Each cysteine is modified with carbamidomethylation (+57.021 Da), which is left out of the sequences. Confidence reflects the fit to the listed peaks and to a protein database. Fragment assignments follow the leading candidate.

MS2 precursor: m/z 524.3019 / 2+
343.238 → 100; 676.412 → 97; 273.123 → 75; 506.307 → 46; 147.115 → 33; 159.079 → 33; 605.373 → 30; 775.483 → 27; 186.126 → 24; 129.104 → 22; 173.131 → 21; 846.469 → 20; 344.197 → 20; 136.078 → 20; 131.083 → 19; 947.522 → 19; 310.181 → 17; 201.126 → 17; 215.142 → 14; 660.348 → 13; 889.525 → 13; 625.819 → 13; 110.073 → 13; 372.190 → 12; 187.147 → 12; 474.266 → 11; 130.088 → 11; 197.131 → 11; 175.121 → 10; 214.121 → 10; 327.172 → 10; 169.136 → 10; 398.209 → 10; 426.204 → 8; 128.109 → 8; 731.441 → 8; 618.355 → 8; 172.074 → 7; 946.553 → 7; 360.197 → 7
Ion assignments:
147.115	y1
343.238	y3
506.307	y4
605.373	y5
676.412	y6
775.483	y7
889.525	y8
946.553	y9
159.079	b2
273.123	b3
372.190	b4
129.104	y1-H2O
130.088	y1-NH3
426.204	b5-NH3
131.083	a2
344.197	a4
169.136	internal PV-CO
172.074	internal GN
186.126	internal NV-CO
197.131	internal PV
214.121	internal NV
360.197	internal VYP
136.078	imm. Y
Hits:
#1 TGNVAVYPVK [confident, 99%]
Elemental formula: C48H78N12O14; Monoisotopic mass: 1046.5760 Da; Error: +12.6 ppm; Cleavages seen: 8 of 9; Species: Carnobacterium maltaromaticum; Stretches of unproven order: P8-V9

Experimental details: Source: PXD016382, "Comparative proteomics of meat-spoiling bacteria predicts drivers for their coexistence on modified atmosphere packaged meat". Experimental condition: material: bacterial cells; medium: meat simulation medium; time: exponential growth phase. The proteins had been digested by trypsin. The peptide ions were fragmented by HCD; the mass spectrometer was Q Exactive HF-X.